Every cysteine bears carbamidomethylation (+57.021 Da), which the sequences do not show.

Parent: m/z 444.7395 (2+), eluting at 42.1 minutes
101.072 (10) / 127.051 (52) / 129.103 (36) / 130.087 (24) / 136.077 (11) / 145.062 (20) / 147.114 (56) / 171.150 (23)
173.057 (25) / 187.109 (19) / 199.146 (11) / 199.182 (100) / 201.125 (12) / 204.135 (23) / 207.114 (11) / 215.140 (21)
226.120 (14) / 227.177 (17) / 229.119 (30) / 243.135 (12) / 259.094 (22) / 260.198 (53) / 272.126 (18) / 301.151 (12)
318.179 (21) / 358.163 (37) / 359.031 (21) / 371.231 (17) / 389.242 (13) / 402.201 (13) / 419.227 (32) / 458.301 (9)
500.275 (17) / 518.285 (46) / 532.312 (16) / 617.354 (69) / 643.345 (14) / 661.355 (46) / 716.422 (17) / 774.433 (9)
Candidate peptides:
1. GDVVEEIK (firm, 99%)
Mods: none | Molecular formula: C38H65N9O15 | Precursor mass error: +5.0 ppm | Intensity explained: 44% | Cleavages seen: 6 of 7 | Measured neutral mass: 887.464 Da | Residues whose order the peaks leave open: G1-D2
Marked peaks:
y1: 147.11
y2: 260.20
y3: 389.24
y4: 518.29
y5: 617.35
y6: 716.42
b2: 173.06
b3: 272.13
y1-H2O: 129.10
y1-NH3: 130.09
y3-H2O: 371.23
y4-H2O: 500.28
a2: 145.06
internal-VEE: 358.16
Apparently also in the isolation window: LIEITNGK [z=2] - y2 204.14, b2 227.18, y3 318.18, y4 419.23, y5 532.31, y6 661.36

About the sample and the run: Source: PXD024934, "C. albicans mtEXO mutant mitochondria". Origin (species): Candida albicans. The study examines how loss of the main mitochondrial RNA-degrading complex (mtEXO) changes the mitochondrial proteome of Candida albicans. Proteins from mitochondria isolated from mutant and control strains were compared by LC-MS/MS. Experimental condition: material: isolated mitochondria; extract: FASP trypsin digest. The protease here was trypsin. MS instrument: LTQ Orbitrap Elite | fragmentation: HCD.